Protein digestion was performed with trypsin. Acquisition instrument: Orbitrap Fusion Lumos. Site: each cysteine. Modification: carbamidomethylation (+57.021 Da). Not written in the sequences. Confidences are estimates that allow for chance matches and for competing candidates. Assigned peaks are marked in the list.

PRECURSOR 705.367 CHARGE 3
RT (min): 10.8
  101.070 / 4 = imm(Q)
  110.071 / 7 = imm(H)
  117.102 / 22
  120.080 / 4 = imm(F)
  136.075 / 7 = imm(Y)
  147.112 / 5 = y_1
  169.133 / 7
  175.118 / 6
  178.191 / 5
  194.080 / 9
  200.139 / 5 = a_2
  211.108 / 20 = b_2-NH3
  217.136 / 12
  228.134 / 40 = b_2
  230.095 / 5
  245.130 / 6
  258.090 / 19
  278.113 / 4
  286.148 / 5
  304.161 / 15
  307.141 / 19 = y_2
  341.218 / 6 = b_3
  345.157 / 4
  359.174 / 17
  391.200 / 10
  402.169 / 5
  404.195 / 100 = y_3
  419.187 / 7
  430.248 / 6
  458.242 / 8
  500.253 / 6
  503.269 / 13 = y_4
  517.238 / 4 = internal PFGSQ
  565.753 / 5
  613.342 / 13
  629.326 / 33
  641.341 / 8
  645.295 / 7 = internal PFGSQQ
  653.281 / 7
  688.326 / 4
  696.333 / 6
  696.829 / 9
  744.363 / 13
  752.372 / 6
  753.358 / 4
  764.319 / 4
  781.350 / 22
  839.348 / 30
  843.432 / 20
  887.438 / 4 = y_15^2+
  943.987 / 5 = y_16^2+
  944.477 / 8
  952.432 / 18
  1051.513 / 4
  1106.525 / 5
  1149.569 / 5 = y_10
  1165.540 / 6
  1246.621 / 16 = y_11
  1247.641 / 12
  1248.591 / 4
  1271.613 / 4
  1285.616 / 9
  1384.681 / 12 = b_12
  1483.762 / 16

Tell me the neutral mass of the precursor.
The calculation (m/z − 1.00728) × 3 returns 2113.079 Da.

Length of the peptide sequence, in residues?
18 residues long.

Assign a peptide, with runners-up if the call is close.
VQLYNLHPFGSQQVVPCK
Assignment confidence: high